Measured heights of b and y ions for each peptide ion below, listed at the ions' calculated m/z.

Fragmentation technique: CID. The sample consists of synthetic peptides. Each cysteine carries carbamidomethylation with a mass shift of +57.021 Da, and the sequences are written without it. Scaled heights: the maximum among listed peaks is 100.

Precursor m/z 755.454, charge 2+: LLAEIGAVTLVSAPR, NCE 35
moz: 227.175; y: 23; annotation: b(2)+ | moz: 272.172; y: 21; annotation: y(2)+ | moz: 298.213; y: 17; annotation: b(3)+
moz: 343.209; y: 79; annotation: y(3)+ | moz: 372.224; y: 4; annotation: y(7)++ | moz: 421.758; y: 4; annotation: y(8)++
moz: 427.255; y: 23; annotation: b(4)+ | moz: 430.241; y: 71; annotation: y(4)+ | moz: 457.277; y: 6; annotation: y(9)++
moz: 485.788; y: 8; annotation: y(10)++ | moz: 529.309; y: 100; annotation: y(5)+ | moz: 540.339; y: 25; annotation: b(5)+
moz: 542.330; y: 33; annotation: y(11)++ | moz: 597.361; y: 15; annotation: b(6)+ | moz: 606.851; y: 13; annotation: y(12)++
moz: 642.393; y: 71; annotation: y(6)+ | moz: 668.398; y: 37; annotation: b(7)+ | moz: 698.912; y: 50; annotation: y(14)++
moz: 743.441; y: 83; annotation: y(7)+ | moz: 767.466; y: 19; annotation: b(8)+ | moz: 842.509; y: 40; annotation: y(8)+
moz: 868.514; y: 25; annotation: b(9)+ | moz: 913.547; y: 27; annotation: y(9)+ | moz: 970.568; y: 87; annotation: y(10)+
moz: 981.598; y: 23; annotation: b(10)+ | moz: 1080.666; y: 46; annotation: b(11)+ | moz: 1083.652; y: 19; annotation: y(11)+
moz: 1167.698; y: 73; annotation: b(12)+ | moz: 1212.695; y: 6; annotation: y(12)+ | moz: 1238.735; y: 10; annotation: b(13)+
moz: 1283.732; y: 10; annotation: y(13)+ | moz: 1335.788; y: 4; annotation: b(14)+

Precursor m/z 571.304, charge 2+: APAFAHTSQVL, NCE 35
moz: 169.097; y: 2; annotation: b(2)+ | moz: 231.170; y: 14; annotation: y(2)+ | moz: 240.134; y: 4; annotation: b(3)+
moz: 298.153; y: 1; annotation: b(6)++ | moz: 342.687; y: 3; annotation: y(6)++ | moz: 359.229; y: 5; annotation: y(3)+
moz: 387.203; y: 6; annotation: b(4)+ | moz: 392.193; y: 1; annotation: b(8)++ | moz: 446.261; y: 1; annotation: y(4)+
moz: 451.740; y: 2; annotation: y(8)++ | moz: 456.222; y: 41; annotation: b(9)++ | moz: 458.240; y: 10; annotation: b(5)+
moz: 487.259; y: 8; annotation: y(9)++ | moz: 505.756; y: 100; annotation: b(10)++ | moz: 535.785; y: 21; annotation: y(10)++
moz: 547.309; y: 7; annotation: y(5)+ | moz: 595.299; y: 6; annotation: b(6)+ | moz: 684.367; y: 6; annotation: y(6)+
moz: 696.346; y: 4; annotation: b(7)+ | moz: 755.405; y: 13; annotation: y(7)+ | moz: 783.378; y: 5; annotation: b(8)+
moz: 902.473; y: 8; annotation: y(8)+ | moz: 911.437; y: 30; annotation: b(9)+ | moz: 973.510; y: 11; annotation: y(9)+
moz: 1010.505; y: 7; annotation: b(10)+

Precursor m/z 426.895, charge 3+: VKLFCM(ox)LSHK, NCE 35
moz: 147.113; y: 2; annotation: y(1)+ | moz: 228.171; y: 10; annotation: b(2)+ | moz: 284.172; y: 2; annotation: y(2)+
moz: 316.165; y: 2; annotation: y(5)++ | moz: 324.681; y: 2; annotation: b(5)++ | moz: 341.255; y: 4; annotation: b(3)+
moz: 371.204; y: 8; annotation: y(3)+ | moz: 396.181; y: 8; annotation: y(6)++ | moz: 398.198; y: 3; annotation: b(6)++
moz: 469.715; y: 20; annotation: y(7)++ | moz: 484.288; y: 6; annotation: y(4)+ | moz: 488.323; y: 1; annotation: b(4)+
moz: 526.257; y: 100; annotation: y(8)++ | moz: 566.786; y: 6; annotation: b(9)++ | moz: 590.304; y: 28; annotation: y(9)++
moz: 631.323; y: 4; annotation: y(5)+ | moz: 648.354; y: 2; annotation: b(5)+ | moz: 791.354; y: 5; annotation: y(6)+
moz: 795.389; y: 1; annotation: b(6)+